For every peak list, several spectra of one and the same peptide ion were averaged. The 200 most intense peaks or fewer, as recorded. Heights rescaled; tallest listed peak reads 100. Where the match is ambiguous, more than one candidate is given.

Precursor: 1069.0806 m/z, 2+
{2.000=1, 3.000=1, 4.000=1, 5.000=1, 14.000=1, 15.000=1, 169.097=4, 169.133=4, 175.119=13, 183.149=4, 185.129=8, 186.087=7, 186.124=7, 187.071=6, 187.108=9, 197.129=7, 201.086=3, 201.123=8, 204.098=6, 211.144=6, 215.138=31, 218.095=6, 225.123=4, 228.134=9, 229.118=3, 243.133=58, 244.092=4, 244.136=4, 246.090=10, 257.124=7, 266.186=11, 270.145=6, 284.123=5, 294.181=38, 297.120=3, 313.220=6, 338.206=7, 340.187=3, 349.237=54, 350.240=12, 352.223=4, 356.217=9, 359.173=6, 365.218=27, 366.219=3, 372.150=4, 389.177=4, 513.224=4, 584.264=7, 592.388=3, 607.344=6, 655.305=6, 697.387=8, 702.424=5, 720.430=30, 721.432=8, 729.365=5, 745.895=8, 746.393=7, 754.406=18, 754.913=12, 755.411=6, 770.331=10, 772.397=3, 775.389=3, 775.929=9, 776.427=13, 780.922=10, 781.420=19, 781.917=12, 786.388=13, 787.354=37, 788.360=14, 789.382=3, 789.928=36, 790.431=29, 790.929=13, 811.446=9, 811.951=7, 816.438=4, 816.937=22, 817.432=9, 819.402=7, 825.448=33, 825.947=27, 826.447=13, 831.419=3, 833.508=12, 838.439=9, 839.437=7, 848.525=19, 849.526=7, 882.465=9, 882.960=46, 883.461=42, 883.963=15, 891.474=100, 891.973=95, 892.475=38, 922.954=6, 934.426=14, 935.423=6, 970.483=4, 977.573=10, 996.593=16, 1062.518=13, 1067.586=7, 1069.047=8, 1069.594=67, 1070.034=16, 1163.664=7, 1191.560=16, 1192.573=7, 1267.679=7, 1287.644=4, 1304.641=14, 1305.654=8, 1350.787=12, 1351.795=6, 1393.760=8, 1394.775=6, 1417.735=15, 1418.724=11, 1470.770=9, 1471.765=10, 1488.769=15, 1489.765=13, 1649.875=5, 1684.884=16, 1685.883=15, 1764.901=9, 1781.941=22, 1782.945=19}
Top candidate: ELLPPVALLEKFPATENAAN
Probability: 99%
Modified residues: none; Intensity explained: 56%; Taxon: Escherichia coli; Residues whose order the peaks leave open: E1-L2, P5-V6, P13-E16, N17-A18, A19-N20
Fragment annotation: y17++ 891.474 | y17++ isotope 891.973 | b2 243.133 | y17-NH3++ 882.960 | y17-NH3++ isotope 883.461 | y17++ 2nd isotope 892.475 | int(PPV) 294.181 | y8 787.354 | a2 215.138 | b7 720.430 | int(PPVA) 365.218 | y17 1781.941 | y17 isotope 1782.945 | y11 1191.560 | y16 1684.884 | y13 1417.735 | y16 isotope 1685.883 | y14 1488.769 | y17-NH3++ 2nd isotope 883.963 | y12 1304.641 | y8 isotope 788.360 | y9 934.426 | y10 1062.518 | y14 isotope 1489.765 | b8 833.508 | b12 1350.787 | y13 isotope 1418.724 | y14-H2O isotope 1471.765 | y8-NH3 770.331 | y17-H2O++ 882.465 | y14-H2O 1470.770 | b3 356.217 | y17-NH3 1764.901 | b7 isotope 721.432 | y12 isotope 1305.654 | int(AL) 185.129 | y3-H2O 257.124 | y2-H2O 186.087 | int(PATENA) 584.264 | b3-H2O 338.206 | int(PV) 197.129 | y11 isotope 1192.573 | y9 isotope 935.423 | int(PAT) 270.145 | b12 isotope 1351.795 | int(LP) 211.144 | y2 204.098 | y2-NH3 187.071 | b7-H2O 702.424 | b2-H2O 225.123 | int(LP-CO) 183.149 | y4-NH3 372.150 | int(EN) 244.092 | b2 isotope 244.136 | int(PATEN) 513.224 | int(PA) 169.097 | int(PV-CO) 169.133 | y4 389.177 | int(PPVA) isotope 366.219

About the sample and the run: The sample analysed here came from Escherichia coli. Dissociation method: HCD.